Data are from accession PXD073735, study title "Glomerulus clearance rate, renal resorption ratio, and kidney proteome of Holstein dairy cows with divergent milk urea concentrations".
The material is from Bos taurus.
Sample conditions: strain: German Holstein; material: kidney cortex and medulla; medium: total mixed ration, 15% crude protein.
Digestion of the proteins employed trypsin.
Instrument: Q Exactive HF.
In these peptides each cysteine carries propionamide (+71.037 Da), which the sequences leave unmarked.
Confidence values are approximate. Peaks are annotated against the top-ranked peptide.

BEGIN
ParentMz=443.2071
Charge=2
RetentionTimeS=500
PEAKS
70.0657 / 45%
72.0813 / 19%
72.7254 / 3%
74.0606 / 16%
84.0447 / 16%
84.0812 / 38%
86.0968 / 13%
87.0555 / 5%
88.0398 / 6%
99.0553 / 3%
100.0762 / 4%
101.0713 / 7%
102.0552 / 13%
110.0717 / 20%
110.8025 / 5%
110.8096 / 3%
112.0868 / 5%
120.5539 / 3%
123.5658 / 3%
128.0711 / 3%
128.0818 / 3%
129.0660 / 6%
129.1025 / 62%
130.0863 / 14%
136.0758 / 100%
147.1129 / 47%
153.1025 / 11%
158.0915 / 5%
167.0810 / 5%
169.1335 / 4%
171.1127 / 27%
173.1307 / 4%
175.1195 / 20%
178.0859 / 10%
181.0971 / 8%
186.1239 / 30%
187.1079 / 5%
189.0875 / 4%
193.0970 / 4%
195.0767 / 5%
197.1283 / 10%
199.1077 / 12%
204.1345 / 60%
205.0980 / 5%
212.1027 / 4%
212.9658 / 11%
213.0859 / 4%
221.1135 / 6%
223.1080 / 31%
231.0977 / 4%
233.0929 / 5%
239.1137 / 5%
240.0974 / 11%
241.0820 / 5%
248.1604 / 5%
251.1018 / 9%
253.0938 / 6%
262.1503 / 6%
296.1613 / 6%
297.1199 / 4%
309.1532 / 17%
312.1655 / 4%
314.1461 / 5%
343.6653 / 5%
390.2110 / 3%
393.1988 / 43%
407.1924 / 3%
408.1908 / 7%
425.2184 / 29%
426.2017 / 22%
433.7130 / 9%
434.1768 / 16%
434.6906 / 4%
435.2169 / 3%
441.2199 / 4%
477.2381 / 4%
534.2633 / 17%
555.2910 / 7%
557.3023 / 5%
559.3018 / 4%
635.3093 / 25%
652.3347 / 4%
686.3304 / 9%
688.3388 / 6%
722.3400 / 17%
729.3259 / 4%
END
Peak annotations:
- y1, 175.1195
- y2, 262.1503
- y3, 390.2110
- y4, 477.2381
- y5, 534.2633
- y6, 635.3093
- y7, 722.3400
- b2, 251.1018
- y1-NH3, 158.0915
- y6-H2O++, 309.1532
- b2-H2O, 233.0929
- a2, 223.1080
- prec-NH3++, 434.6906
- Imm-T, 74.0606
- Imm-Q-NH3, 84.0447
- Imm-Q, 101.0713
- Imm-R-NH3, 112.0868
- Imm-Y, 136.0758
First choice: YSTGSQSR
Chance of being right: 99%
Mods: none | Calculated mass: 884.3988 Da | Precursor mass error: +0.9 ppm | Bond coverage: 7 of 7 | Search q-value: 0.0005 | Protein match: Adhesion G protein-coupled receptor L3 (ADGRL3, O97827) | Position in protein: 1234-1241 | Protein's organism: Bos taurus | Observed mass: 884.400 Da | Order taken from the database: none